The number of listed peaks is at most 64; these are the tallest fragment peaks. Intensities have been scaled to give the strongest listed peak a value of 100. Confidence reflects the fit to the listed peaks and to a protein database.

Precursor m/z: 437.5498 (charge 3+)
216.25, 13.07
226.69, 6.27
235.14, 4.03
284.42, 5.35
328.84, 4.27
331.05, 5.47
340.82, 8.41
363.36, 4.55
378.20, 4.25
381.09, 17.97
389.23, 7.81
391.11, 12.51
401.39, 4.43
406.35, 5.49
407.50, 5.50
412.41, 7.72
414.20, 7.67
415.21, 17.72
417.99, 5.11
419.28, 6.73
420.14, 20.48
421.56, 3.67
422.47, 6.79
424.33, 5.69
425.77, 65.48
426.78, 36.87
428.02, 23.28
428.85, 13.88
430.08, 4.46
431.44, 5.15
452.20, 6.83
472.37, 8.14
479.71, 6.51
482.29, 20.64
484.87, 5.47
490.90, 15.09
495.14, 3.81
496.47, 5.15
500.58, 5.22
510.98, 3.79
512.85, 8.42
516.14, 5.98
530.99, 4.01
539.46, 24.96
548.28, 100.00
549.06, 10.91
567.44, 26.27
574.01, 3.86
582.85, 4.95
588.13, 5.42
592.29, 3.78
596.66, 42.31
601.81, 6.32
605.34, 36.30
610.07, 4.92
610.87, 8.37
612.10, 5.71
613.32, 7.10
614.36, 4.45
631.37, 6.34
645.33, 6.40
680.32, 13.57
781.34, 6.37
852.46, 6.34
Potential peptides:
  TNDQATLDAPHK: 0.99
Mass error: +1.0 ppm | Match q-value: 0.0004 | Source protein: Glyceraldehyde-3-phosphate dehydrogenase (gap, A0A5D0WNV3) | Species: Acetobacterium wieringae | Order not shown by the fragments: P10-H11
Fragment annotation:
381.09 y3+
452.20 y4+
567.44 y5+
680.32 y6+
340.82 y6++
781.34 y7+
391.11 y7++
852.46 y8+
490.90 y9++
548.28 y10++
605.34 y11++
216.25 b2+
331.05 b3+
631.37 b6+
582.85 b11++
539.46 y10-H2O++

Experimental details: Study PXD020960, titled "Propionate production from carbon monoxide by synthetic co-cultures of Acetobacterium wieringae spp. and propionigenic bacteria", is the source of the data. Species listed for the study: Acetobacterium wieringae and Anaerotignum neopropionicum DSM 3847. The sample: strain: Acetobacterium wieringae strain JM + Anaerotignum neopropionicum DSM 3847; material: cell pellet; treatment: carbon monoxide with 20 mM acetate; medium: basal medium with 1 mM formate, 0.1 g/L yeast extract, 20 mM acetate, CO/N2/CO2 (50:30:20) headspace; time: day 4; extract: SDS lysate, in-gel trypsin digest; fraction: gel slice 2. Cleaved with trypsin. Fragmentation by CID; spectra measured on LTQ Orbitrap. Expect fragment mass errors of up to 0.5 m/z.